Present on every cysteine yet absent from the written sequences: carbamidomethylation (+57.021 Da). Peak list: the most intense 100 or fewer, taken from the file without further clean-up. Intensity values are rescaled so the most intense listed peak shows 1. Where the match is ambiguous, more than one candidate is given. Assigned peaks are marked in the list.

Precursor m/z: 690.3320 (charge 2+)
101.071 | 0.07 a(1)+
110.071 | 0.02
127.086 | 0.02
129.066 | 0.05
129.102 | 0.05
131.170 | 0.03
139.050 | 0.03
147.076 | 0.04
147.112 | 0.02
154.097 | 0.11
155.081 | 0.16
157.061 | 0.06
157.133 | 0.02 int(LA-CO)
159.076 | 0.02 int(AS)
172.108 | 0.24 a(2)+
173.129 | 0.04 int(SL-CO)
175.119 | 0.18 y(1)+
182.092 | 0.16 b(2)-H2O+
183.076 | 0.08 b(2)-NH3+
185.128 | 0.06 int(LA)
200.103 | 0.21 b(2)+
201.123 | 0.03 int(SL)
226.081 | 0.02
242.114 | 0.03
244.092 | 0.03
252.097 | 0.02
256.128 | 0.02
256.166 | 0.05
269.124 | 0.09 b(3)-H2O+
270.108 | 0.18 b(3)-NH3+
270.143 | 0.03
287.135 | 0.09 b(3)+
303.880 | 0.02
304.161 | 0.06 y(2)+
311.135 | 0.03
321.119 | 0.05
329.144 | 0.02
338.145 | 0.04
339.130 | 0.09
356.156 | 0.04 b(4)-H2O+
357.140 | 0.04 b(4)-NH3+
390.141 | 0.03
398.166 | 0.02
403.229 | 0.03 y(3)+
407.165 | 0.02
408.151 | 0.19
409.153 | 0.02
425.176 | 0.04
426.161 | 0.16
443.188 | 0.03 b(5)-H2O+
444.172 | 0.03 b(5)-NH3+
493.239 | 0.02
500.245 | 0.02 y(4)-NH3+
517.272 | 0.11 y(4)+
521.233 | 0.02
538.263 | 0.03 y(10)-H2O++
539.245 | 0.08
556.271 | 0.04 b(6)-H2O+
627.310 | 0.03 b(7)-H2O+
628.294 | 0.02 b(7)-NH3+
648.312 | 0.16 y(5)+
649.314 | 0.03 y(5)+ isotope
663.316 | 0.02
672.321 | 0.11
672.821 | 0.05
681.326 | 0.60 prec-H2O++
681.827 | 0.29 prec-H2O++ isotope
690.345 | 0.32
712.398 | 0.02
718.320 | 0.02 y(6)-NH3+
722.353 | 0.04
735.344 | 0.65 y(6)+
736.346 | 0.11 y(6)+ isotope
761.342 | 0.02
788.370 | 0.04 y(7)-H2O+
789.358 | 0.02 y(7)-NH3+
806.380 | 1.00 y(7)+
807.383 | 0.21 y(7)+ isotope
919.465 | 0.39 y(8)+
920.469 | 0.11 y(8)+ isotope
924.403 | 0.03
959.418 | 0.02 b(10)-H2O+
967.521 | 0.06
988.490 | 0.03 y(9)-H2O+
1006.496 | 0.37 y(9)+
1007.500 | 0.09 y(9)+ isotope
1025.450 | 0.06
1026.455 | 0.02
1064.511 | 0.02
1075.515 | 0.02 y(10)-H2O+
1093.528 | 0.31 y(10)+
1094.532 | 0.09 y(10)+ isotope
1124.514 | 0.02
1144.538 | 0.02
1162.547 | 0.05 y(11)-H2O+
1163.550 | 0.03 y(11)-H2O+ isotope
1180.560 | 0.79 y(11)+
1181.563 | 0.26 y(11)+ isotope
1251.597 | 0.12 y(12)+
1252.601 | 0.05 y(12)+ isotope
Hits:
1. QASSSLASMNVER: near certain
Mods: none | Precursor mass error: -1.2 ppm | Explained intensity: 77% | Backbone bonds with an ion: 12 of 12 | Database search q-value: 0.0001 | Organism: Homo sapiens | Order not fixed by the main ion series: none

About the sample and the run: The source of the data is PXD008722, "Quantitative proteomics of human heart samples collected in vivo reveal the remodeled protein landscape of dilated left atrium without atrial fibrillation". Species of origin: Homo sapiens. Proteins were cut into peptides with trypsin. The instrument was Q Exactive, and the fragmentation method was HCD.